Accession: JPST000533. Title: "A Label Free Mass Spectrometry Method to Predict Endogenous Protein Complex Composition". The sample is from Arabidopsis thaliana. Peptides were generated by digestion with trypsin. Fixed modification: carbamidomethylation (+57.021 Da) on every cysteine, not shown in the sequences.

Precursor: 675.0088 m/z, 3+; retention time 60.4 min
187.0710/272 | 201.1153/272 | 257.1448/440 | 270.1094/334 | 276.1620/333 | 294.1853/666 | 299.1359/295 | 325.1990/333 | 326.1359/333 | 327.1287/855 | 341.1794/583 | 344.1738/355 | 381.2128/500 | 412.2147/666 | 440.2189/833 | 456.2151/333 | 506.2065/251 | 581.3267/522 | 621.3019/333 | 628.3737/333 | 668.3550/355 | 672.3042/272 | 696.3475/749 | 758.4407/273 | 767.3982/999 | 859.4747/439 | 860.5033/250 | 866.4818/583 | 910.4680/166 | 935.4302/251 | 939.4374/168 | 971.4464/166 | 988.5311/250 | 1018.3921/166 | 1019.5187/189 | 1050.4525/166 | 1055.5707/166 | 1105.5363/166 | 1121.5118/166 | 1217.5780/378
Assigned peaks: 270.1094 = int PDG, 294.1853 = y2, 327.1287 = int PDGG, 381.2128 = y3, 456.2151 = b5, 581.3267 = y5, 696.3475 = y6, 767.3982 = y7
Peptide candidates:
1. VSPDGGLQQSSTVADSISFK (90%)
Modifications: none
Monoisotopic mass: 2021.9906 Da
Mass error: +6.9 ppm
Share of listed intensity explained: 33%
Bonds covered: 6 of 19
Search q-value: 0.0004
Source protein: 2-oxoadipate dioxygenase/decarboxylase, chloroplastic (At1g07040, Q9LMJ7)
Taxon: Arabidopsis thaliana
Neutral mass: 2022.005 Da